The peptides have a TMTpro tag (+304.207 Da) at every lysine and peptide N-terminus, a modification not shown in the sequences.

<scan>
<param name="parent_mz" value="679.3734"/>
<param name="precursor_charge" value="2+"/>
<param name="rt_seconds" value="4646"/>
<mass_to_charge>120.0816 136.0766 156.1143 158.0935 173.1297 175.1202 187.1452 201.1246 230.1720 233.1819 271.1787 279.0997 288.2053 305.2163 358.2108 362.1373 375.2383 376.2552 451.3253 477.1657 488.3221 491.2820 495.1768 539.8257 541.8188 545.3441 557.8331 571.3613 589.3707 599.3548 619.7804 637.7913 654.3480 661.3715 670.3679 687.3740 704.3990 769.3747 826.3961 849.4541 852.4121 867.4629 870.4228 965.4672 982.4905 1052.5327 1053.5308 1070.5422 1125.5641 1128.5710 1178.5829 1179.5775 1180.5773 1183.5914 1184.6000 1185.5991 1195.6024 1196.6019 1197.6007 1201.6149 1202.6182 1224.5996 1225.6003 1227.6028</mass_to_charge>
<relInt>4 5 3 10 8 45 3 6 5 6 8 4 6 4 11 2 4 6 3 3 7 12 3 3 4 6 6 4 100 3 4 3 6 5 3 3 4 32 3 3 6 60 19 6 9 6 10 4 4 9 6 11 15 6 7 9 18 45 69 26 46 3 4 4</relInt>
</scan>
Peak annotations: 136.0766 is Imm-Y, 158.0935 is y1-NH3, 173.1297 is int(LS-CO), 175.1202 is y1, 201.1246 is int(LS), 271.1787 is y2-NH3, 279.0997 is int(DY), 288.2053 is y2, 305.2163 is whole tag, 358.2108 is y3-NH3, 375.2383 is y3, 376.2552 is b1, 488.3221 is y4, 491.2820 is b2, 495.1768 is int(DYDT), 571.3613 is y5-H2O, 589.3707 is y5, 654.3480 is b3, 670.3679 is p-H2O(2+), 687.3740 is y6-NH3, 704.3990 is y6, 769.3747 is b4, 849.4541 is y7-H2O, 852.4121 is b5-H2O, 867.4629 is y7, 870.4228 is b5, 965.4672 is y8-NH3, 982.4905 is y8, 1052.5327 is b7-H2O, 1070.5422 is b7
Proposed peptide: ADYDTLSLR (confident, 99%)
Formula: C53[13C]7H97N13[15N]2O20
Theoretical neutral mass: 1356.7210 Da
Precursor error: +8.3 ppm
Explained intensity: 53%
Bonds covered: 8 of 8
From protein: Plakophilin-3 (Pkp3, Q9QY23)
Protein's organism: Mus musculus
Neutral mass: 1356.732 Da

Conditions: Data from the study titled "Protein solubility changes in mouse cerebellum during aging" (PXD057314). Sample: Mus musculus. Sample details: run type: fraction series; material: cerebellum; fraction: 54. Cleavage enzyme: trypsin. Spectra were recorded on Orbitrap Exploris 480 using HCD fragmentation.